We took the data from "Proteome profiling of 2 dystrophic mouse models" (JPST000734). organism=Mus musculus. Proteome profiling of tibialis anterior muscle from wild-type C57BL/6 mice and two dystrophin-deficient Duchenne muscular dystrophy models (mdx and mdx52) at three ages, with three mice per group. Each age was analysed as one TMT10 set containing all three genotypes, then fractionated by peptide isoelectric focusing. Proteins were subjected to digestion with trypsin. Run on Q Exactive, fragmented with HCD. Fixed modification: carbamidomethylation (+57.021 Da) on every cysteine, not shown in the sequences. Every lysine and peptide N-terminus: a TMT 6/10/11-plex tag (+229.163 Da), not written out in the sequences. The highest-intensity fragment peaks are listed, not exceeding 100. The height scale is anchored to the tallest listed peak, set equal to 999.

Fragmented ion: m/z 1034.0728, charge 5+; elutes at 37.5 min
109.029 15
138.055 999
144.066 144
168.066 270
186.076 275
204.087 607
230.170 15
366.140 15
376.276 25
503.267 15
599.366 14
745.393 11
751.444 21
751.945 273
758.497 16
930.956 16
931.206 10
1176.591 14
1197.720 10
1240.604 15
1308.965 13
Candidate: unidentified
Measured neutral mass: 5165.328 Da